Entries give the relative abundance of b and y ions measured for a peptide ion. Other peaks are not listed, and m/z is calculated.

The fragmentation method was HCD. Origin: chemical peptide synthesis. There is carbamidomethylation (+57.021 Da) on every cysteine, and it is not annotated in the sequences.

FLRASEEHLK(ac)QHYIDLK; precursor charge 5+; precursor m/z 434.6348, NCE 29
mz 147.113 intens 580 = y_1+; mz 209.134 intens 30 = b_3++;
mz 260.197 intens 1000 = y_2+; mz 261.160 intens 300 = b_2+;
mz 375.224 intens 120 = y_3+; mz 417.261 intens 30 = b_3+;
mz 446.251 intens 30 = y_10+++; mz 485.741 intens 100 = b_8++;
mz 488.308 intens 130 = y_4+; mz 506.932 intens 80 = b_12+++;
mz 543.801 intens 60 = y_8++; mz 561.286 intens 80 = b_13+++;
mz 575.330 intens 20 = b_5+; mz 600.343 intens 30 = y_9++;
mz 627.336 intens 70 = b_10++; mz 637.323 intens 50 = b_15+++;
mz 651.371 intens 140 = y_5+; mz 668.872 intens 30 = y_10++;
mz 691.365 intens 70 = b_11++; mz 704.373 intens 30 = b_6+;
mz 759.894 intens 80 = b_12++; mz 788.430 intens 30 = y_6+;
mz 833.415 intens 90 = b_7+; mz 916.489 intens 20 = y_7+

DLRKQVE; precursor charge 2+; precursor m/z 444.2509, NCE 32
mz 148.060 intens 783 = y_1+; mz 229.118 intens 130 = b_2+;
mz 247.129 intens 457 = y_2+; mz 321.190 intens 696 = b_5++;
mz 370.724 intens 543 = b_6++; mz 385.219 intens 304 = b_3+;
mz 386.737 intens 717 = y_6++; mz 503.282 intens 43 = y_4+;
mz 513.314 intens 783 = b_4+; mz 641.373 intens 1000 = b_5+;
mz 659.383 intens 239 = y_5+; mz 740.441 intens 130 = b_6+

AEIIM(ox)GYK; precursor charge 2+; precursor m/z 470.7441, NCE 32
mz 147.113 intens 170 = y_1+; mz 201.087 intens 1000 = b_2+;
mz 310.176 intens 100 = y_2+; mz 314.171 intens 140 = b_3+;
mz 367.198 intens 350 = y_3+; mz 370.704 intens 50 = y_6++;
mz 514.233 intens 610 = y_4+; mz 627.317 intens 800 = y_5+;
mz 740.401 intens 780 = y_6+; mz 869.444 intens 120 = y_7+

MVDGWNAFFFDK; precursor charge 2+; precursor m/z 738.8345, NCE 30
mz 147.113 intens 130 = y_1+; mz 231.116 intens 610 = b_2+;
mz 262.140 intens 300 = y_2+; mz 346.143 intens 190 = b_3+;
mz 403.165 intens 70 = b_4+; mz 409.208 intens 400 = y_3+;
mz 556.277 intens 520 = y_4+; mz 589.244 intens 50 = b_5+;
mz 703.345 intens 350 = y_5+; mz 774.382 intens 310 = y_6+;
mz 888.425 intens 500 = y_7+; mz 921.392 intens 20 = b_8+;
mz 1074.504 intens 140 = y_8+; mz 1131.526 intens 330 = y_9+;
mz 1246.553 intens 1000 = y_10+; mz 1345.621 intens 90 = y_11+

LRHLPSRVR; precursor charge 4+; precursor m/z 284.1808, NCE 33
mz 175.119 intens 310 = y_1+; mz 204.129 intens 70 = b_3++;
mz 215.648 intens 30 = y_3++; mz 259.164 intens 150 = y_4++;
mz 270.192 intens 630 = b_2+; mz 274.187 intens 130 = y_2+;
mz 288.844 intens 10 = y_7+++; mz 307.690 intens 1000 = y_5++;
mz 340.877 intens 30 = y_8+++; mz 364.232 intens 110 = y_6++;
mz 407.251 intens 270 = b_3+; mz 430.288 intens 20 = y_3+;
mz 432.762 intens 10 = y_7++; mz 517.320 intens 70 = y_4+;
mz 520.335 intens 10 = b_4+; mz 614.373 intens 50 = y_5+

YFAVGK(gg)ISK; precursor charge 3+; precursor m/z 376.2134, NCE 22
mz 147.113 intens 140 = y_1+; mz 234.145 intens 330 = y_2+;
mz 295.187 intens 100 = y_4++; mz 311.139 intens 440 = b_2+;
mz 323.698 intens 90 = y_5++; mz 347.229 intens 220 = y_3+;
mz 373.232 intens 220 = y_6++; mz 382.176 intens 230 = b_3+;
mz 390.706 intens 10 = b_6++; mz 408.751 intens 290 = y_7++;
mz 481.245 intens 60 = b_4+; mz 482.285 intens 210 = y_8++;
mz 589.367 intens 260 = y_4+; mz 646.388 intens 1000 = y_5+;
mz 745.457 intens 280 = y_6+; mz 780.404 intens 30 = b_6+;
mz 816.494 intens 60 = y_7+

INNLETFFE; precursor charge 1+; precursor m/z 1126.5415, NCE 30
mz 148.060 intens 20 = y_1+; mz 228.134 intens 600 = b_2+;
mz 295.129 intens 260 = y_2+; mz 342.177 intens 1000 = b_3+;
mz 442.197 intens 20 = y_3+; mz 455.261 intens 210 = b_4+;
mz 543.245 intens 30 = y_4+; mz 584.304 intens 70 = b_5+;
mz 685.352 intens 60 = b_6+; mz 832.420 intens 50 = b_7+

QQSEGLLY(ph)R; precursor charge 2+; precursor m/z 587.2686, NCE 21
mz 175.119 intens 100 = y_1+; mz 257.124 intens 260 = b_2+;
mz 344.156 intens 50 = b_3+; mz 415.694 intens 10 = y_6++;
mz 418.149 intens 590 = y_2+; mz 459.210 intens 280 = y_7++;
mz 473.199 intens 60 = b_4+; mz 523.239 intens 50 = y_8++;
mz 531.233 intens 970 = y_3+; mz 643.305 intens 10 = b_6+;
mz 644.317 intens 220 = y_4+; mz 701.338 intens 1000 = y_5+;
mz 830.381 intens 180 = y_6+; mz 917.413 intens 700 = y_7+

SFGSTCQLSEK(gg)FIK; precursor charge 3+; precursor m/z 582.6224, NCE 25
mz 147.113 intens 80 = y_1+; mz 235.108 intens 210 = b_2+;
mz 260.197 intens 30 = y_2+; mz 292.129 intens 30 = b_3+;
mz 407.265 intens 40 = y_3+; mz 433.243 intens 20 = y_6++;
mz 489.785 intens 10 = y_7++; mz 633.829 intens 80 = y_9++;
mz 649.403 intens 40 = y_4+; mz 684.353 intens 100 = y_10++;
mz 727.869 intens 90 = y_11++; mz 756.380 intens 1000 = y_12++;
mz 768.298 intens 30 = b_7+; mz 778.446 intens 60 = y_5+;
mz 829.914 intens 30 = y_13++; mz 865.478 intens 240 = y_6+;
mz 978.562 intens 90 = y_7+; mz 1106.620 intens 50 = y_8+;
mz 1266.651 intens 20 = y_9+

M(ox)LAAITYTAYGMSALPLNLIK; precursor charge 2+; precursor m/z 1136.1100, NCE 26
mz 147.113 intens 30 = y_1+; mz 260.197 intens 60 = y_2+;
mz 261.127 intens 280 = b_2+; mz 332.164 intens 340 = b_3+;
mz 373.281 intens 40 = y_3+; mz 403.201 intens 520 = b_4+;
mz 487.324 intens 80 = y_4+; mz 516.285 intens 240 = b_5+;
mz 617.333 intens 140 = b_6+; mz 697.461 intens 1000 = y_6+;
mz 780.396 intens 90 = b_7+; mz 810.545 intens 190 = y_7+;
mz 952.481 intens 80 = b_9+; mz 968.614 intens 270 = y_9+;
mz 1099.654 intens 140 = y_10+; mz 1115.544 intens 80 = b_10+;
mz 1156.676 intens 690 = y_11+; mz 1172.566 intens 40 = b_11+;
mz 1303.606 intens 50 = b_12+; mz 1319.739 intens 610 = y_12+;
mz 1390.776 intens 410 = y_13+; mz 1461.675 intens 30 = b_14+;
mz 1491.824 intens 470 = y_14+; mz 1574.759 intens 70 = b_15+;
mz 1654.887 intens 360 = y_15+; mz 1755.935 intens 690 = y_16+;
mz 1869.019 intens 190 = y_17+; mz 1940.056 intens 110 = y_18+